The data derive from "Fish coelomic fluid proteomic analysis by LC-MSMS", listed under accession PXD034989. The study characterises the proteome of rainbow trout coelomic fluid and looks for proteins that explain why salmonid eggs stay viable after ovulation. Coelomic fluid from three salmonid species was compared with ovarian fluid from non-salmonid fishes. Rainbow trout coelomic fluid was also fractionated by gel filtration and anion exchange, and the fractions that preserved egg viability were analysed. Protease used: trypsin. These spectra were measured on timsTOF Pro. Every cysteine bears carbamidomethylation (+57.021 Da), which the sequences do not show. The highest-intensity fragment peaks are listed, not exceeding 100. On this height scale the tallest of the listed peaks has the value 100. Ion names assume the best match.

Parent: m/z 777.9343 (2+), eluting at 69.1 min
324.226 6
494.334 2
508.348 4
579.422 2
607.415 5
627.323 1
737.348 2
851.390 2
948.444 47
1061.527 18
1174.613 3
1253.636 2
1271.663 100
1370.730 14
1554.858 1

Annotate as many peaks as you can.
737.348 [y6]; 851.390 [y7 +N]; 948.444 [y8 +P]; 1061.527 [y9 +L]; 1174.613 [y10 +I]; 1271.663 [y11 +P]; 1370.730 [y12 +V]; 494.334 [b5]; 607.415 [b6 +L]; 579.422 [a6]; 1554.858 [precursor]; 324.226 [internal PIL]

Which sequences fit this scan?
{"LAVPILPNSECTLK": "confident"}

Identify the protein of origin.
trypsin (GSONMT00050264001, A0A060XWZ8, Oncorhynchus mykiss), residues 344 to 357; it is shared, with other genes numbering 7.

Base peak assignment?
Assignment for m/z 1271.663: y11, i.e. the last 11 residues (PILPNSECTLK), charge 1+.